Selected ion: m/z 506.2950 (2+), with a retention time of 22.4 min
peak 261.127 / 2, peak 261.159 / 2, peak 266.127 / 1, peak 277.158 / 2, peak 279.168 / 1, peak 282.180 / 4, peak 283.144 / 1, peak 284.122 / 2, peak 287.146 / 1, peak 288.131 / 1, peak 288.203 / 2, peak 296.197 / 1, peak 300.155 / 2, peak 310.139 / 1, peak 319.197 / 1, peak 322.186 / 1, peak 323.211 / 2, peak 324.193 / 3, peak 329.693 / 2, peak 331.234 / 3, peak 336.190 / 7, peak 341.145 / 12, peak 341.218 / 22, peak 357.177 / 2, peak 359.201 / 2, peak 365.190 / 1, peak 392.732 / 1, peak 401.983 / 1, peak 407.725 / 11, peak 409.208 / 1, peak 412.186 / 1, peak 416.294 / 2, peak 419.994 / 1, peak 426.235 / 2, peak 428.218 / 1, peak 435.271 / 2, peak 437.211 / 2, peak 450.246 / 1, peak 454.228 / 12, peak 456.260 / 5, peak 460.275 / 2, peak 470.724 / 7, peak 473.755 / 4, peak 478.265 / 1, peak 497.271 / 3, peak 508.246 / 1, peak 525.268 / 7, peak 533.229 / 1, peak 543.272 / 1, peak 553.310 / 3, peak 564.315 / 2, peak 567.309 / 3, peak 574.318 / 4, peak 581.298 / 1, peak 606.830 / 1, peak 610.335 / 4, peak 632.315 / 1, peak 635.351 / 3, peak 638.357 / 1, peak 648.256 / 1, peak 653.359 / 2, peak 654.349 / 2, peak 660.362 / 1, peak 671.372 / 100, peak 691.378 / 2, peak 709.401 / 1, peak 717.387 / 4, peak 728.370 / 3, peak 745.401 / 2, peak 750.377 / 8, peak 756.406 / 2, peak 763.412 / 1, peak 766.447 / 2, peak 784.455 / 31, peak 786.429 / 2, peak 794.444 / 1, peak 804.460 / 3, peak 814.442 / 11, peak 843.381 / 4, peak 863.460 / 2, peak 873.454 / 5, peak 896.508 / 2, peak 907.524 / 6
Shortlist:
  NLIPNELAK: near certain
Intensity explained: 58%; Protein: Fumarylacetoacetate hydrolase (MXAN_6349, Q1CYQ0); Species: Myxococcus xanthus; Stretches of unproven order: N1-L2, A8-K9
Peak assignments:
323.211,b3-H2O
324.193,b3-NH3
331.234,y3
336.190,y6++
341.145,int(PNE)
341.218,b3
357.177,int(NEL)
392.732,y7++
454.228,int(IPNE)
460.275,y4
525.268,int(PNELA)
574.318,y5
653.359,y6-H2O
654.349,y6-NH3
671.372,y6
766.447,y7-H2O
784.455,y7
794.444,b7

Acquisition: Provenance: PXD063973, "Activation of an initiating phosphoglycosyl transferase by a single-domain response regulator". The sample analysed here came from Myxococcus xanthus DK 1622. Recorded for this sample: strain: DK1622 background; material: cells. Peptides were produced with trypsin as the protease. Note that the data were acquired on Orbitrap Exploris 480 with HCD fragmentation.